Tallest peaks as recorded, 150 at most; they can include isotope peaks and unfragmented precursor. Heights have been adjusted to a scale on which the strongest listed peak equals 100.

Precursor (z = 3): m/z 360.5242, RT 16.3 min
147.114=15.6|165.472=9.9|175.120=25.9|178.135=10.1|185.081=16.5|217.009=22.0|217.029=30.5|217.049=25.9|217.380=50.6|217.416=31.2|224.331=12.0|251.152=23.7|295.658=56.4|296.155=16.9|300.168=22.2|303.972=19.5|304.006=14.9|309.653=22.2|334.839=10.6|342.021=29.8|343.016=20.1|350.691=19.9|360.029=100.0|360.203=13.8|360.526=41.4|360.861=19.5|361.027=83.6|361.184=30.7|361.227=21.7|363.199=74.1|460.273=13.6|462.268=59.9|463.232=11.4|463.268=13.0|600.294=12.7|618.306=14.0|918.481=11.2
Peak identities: 363.199 y3+, 462.268 y4+, 360.526 precursor+++, 175.120 y1+, 251.152 b2+, 300.168 y5++, 309.653 b5++, 350.691 y6++, 360.861 precursor+++ isotope, 618.306 b5+, 463.268 y4+ isotope, 600.294 b5-H2O+, 463.232 b4-H2O+
Best match: HLETHVSTR (high)
Formula: C45H74N16O15 | Monoisotopic mass: 1078.5520 Da | Backbone bonds with an ion: 6 of 8 | Source protein: Sad1 and UNC84 domain containing 1 (SUN1, A0AAA9TPL0) | Position in protein: 303-311 | Measured neutral mass: 1078.551 Da

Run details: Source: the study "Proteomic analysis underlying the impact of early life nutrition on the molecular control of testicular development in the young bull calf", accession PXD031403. This one is from Bos taurus. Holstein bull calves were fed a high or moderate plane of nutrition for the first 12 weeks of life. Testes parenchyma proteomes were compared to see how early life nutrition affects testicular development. Recorded for this sample: material: testes parenchyma. Digest: trypsin. Instrument used: Q Exactive. Fragmentation used: HCD.